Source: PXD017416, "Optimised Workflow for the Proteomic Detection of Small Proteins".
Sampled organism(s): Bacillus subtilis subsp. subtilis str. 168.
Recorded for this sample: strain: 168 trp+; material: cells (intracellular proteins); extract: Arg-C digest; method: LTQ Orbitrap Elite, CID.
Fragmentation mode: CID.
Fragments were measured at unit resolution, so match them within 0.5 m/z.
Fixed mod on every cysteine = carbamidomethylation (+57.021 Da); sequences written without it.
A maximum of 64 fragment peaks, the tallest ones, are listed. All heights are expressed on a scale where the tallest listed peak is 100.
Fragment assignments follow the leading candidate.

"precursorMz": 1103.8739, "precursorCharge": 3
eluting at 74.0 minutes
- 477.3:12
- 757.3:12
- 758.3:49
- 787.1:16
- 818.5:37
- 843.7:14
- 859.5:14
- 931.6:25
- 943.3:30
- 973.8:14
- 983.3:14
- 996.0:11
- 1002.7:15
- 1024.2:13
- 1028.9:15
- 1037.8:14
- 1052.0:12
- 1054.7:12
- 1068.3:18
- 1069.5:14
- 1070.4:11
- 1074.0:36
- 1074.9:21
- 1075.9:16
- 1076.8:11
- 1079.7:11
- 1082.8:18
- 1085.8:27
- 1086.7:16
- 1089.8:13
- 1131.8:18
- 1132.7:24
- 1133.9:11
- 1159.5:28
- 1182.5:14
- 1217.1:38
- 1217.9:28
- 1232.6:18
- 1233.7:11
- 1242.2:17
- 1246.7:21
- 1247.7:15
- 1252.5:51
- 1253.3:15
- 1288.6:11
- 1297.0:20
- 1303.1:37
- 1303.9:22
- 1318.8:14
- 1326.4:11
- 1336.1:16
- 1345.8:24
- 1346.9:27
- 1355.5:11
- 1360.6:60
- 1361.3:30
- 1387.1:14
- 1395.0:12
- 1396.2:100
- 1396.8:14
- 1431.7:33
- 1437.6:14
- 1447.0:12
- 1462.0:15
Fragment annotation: y4 477.3, y7 +NQV 818.5, y8 +I 931.6, y9 +A 1002.7, y10 +E 1131.8, y11 +D 1246.7, y12 +V 1345.8, y14++ +KV 787.1, y15++ +L 843.7, y22++ 1217.1, y23++ +A 1252.5, y24++ +T 1303.1, y25++ +D 1360.6, y26++ +A 1396.2, y27++ +A 1431.7, b19++ 983.3, y11 iso1 1247.7
Rank 1: FADNAADTADIGFDAQ(deam)LKVVDEAINQVSSQR [moderate]